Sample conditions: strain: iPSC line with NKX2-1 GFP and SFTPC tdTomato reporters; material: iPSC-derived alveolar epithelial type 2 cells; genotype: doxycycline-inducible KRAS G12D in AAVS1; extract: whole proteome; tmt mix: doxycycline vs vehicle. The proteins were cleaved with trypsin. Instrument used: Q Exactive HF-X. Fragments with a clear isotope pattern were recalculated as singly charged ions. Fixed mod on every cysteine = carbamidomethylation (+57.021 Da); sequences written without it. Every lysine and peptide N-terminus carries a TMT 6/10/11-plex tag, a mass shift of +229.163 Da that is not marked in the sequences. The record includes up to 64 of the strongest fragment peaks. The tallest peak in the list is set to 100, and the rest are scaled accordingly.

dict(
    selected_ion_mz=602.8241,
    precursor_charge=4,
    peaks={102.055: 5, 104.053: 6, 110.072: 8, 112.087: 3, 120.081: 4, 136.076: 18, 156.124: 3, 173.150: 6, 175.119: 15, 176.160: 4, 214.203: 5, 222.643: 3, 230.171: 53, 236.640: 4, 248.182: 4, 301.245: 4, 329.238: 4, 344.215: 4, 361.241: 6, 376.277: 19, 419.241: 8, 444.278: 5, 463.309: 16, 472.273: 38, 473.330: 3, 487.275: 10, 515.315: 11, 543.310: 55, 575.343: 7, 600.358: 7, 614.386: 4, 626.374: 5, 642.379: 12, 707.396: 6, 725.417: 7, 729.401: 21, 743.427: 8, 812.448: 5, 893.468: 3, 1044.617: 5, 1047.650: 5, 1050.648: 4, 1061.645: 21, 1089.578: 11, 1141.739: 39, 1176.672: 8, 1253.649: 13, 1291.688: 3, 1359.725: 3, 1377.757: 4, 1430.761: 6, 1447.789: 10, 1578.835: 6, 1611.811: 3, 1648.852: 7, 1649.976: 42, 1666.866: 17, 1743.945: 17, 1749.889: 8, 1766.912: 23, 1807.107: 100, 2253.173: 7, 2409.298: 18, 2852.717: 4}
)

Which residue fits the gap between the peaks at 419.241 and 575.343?
A gap of 156.102 fits arginine (R), residue mass 156.101.

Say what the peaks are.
[(102.055, "Imm-E"), (104.053, "Imm-M"), (112.087, "Imm-R-NH3"), (120.081, "Imm-F"), (175.119, "y1"), (230.171, "intact tag"), (344.215, "b2"), (419.241, "y3"), (444.278, "a3"), (472.273, "b3"), (515.315, "a4"), (543.310, "b4"), (575.343, "y4"), (614.386, "a5"), (642.379, "b5"), (725.417, "b6-H2O"), (743.427, "b6"), (812.448, "b7-H2O"), (1044.617, "y6-NH3"), (1061.645, "y6"), (1176.672, "y7"), (1359.725, "y9-NH3"), (1430.761, "y10-NH3"), (1447.789, "y10"), (1578.835, "y11"), (1749.889, "y13-NH3"), (1766.912, "y13")]

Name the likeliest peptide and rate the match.
* GGQAVTSMAAEDKERPFR (high)

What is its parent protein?
Zinc finger protein 646 (ZNF646, O15015), residues 1661 to 1678.

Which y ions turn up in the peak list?
y1, y3, y4, y6, y7, y10, y11 and y13.

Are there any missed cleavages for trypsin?
Uncut after K13; total 1.